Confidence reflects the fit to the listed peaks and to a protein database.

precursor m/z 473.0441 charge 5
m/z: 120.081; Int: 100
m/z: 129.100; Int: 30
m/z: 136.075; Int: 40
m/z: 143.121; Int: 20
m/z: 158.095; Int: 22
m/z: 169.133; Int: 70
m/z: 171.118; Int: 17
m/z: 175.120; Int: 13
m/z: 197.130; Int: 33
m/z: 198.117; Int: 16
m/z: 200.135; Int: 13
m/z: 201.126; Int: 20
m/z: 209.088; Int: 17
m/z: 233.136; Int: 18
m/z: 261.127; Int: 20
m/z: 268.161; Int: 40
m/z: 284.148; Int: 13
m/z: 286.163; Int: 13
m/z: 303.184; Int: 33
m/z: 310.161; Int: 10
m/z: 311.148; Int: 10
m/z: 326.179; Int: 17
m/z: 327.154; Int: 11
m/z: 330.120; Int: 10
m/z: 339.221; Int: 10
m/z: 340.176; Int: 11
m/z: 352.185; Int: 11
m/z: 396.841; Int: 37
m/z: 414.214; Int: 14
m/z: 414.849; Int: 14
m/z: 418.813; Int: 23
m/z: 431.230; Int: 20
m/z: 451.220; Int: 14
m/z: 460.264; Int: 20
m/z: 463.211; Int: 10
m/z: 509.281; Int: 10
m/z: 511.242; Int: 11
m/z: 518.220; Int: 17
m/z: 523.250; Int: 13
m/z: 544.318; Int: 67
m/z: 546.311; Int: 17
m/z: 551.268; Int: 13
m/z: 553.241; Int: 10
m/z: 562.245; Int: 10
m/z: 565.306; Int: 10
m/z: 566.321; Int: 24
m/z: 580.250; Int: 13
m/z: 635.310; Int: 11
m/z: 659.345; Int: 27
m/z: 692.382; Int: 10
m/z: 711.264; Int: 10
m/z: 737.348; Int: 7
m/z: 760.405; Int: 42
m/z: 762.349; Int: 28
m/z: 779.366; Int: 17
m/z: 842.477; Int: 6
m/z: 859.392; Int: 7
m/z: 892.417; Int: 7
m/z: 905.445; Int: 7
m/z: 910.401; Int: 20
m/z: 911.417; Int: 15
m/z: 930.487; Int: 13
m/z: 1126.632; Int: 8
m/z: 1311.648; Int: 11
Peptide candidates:
* KAPYFDGMPVEPVAVTDIQGAR: probable, 90%
Chemical formula: C106H165N27O32S
Monoisotopic mass: 2360.1835 Da
Precursor error: +0.3 ppm
Intensity explained: 37%
Cleavages seen: 10 of 21
Protein's organism: Corynebacterium glutamicum
Measured neutral mass: 2360.184 Da
Annotation: immonium F 120.081, immonium Y 136.075, y1-NH3+ 158.095, y1+ 175.120, y4-NH3+ 414.214, y4+ 431.230, b4+ 460.264, y5+ 544.318, y6+ 659.345, y7+ 760.405, b7-NH3+ 762.349, b7+ 779.366, b8-H2O+ 892.417, b8+ 910.401, y9+ 930.487, y11+ 1126.632

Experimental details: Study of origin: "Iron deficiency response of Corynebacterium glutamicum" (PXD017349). The sample originates from Corynebacterium glutamicum ATCC 13032. Experimental condition: strain: ATCC 13032; genotype: wild type; material: cells; medium: glucose minimal medium; time: late exponential phase; treatment: regular iron; dose: 36 µM iron. The digestion used trypsin. The mass spectrometer was TripleTOF 6600.